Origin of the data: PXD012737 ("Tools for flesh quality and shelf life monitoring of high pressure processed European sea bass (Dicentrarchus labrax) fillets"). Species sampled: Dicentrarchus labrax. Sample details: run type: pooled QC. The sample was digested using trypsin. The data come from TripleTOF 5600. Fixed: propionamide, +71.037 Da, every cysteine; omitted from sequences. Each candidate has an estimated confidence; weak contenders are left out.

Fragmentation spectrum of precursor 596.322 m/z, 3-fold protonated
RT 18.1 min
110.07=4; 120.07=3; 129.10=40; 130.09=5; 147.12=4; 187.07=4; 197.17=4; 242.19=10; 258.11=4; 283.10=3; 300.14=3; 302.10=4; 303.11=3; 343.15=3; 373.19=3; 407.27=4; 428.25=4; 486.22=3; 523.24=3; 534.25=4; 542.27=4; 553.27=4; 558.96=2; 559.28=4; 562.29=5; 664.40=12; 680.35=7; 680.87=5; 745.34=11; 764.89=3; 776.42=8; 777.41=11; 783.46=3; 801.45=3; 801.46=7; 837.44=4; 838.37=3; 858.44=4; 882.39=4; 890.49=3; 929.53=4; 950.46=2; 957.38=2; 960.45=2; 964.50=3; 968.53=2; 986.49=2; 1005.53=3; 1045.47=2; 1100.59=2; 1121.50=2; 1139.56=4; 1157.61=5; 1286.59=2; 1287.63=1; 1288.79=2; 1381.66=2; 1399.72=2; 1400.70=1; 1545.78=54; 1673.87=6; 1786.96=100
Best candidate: LKGEAMDLQHGSLFLK (0.99)
Molecular formula: C80H131N21O23S | Theoretical neutral mass: 1785.9447 Da | Explained intensity: 69% | Cleavages seen: 9 of 15 | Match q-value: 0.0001 | From protein: L-lactate dehydrogenase (ldha, A0A8C4EFY2) | Order taken from the database: G3-E4, A5-M6, G11-L13, F14-K16
Matched peaks: 407.27 (y3) | 664.40 (y6) | 801.46 (y7) | 929.53 (y8) | 1157.61 (y10) | 680.35 (y12^2) | 1545.78 (y14) | 1673.87 (y15) | 837.44 (y15^2) | 242.19 (b2) | 428.25 (b4) | 373.19 (b7^2) | 858.44 (b8) | 986.49 (b9) | 562.29 (b10^2) | 129.10 (y1-18) | 783.46 (y7-18) | 764.89 (y14-17^2) | 553.27 (b10-18^2) | 1786.96 (parent) | 258.11 (int(GEA)) | 110.07 (imm H)